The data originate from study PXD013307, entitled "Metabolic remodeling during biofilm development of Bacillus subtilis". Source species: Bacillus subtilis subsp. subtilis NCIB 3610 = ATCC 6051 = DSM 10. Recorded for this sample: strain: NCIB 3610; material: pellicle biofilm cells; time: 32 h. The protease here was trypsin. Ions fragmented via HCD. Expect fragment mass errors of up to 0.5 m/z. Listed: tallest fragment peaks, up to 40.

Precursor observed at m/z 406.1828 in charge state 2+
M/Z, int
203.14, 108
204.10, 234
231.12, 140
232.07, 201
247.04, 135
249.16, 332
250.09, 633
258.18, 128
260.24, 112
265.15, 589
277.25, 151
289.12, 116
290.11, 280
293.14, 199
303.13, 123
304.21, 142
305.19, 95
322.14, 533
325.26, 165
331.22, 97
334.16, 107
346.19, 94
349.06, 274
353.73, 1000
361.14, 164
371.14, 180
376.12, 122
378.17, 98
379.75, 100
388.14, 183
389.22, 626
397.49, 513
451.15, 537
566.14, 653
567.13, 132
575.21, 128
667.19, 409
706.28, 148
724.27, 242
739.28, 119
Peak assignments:
- y2 +FR, 322.14
- y3 +E, 451.15
- y4 +D, 566.14
- y5 +T, 667.19
- y5++, 334.16
- y6 +G, 724.27
- b4, 361.14
- y2-H2O, 304.21
- y6-H2O, 706.28
- prec-H2O++, 397.49
- y4 isotope, 567.13
Candidate sequences:
1) SGTDEFR | almost certain
Calculated mass: 810.3508 Da
Mass error: +0.3 ppm
Intensity explained: 35%
Backbone bonds with an ion: 5 of 6
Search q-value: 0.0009
Protein match: Allantoinase (allB, O32137)
Species: Bacillus subtilis
Order not shown by the fragments: F6-R7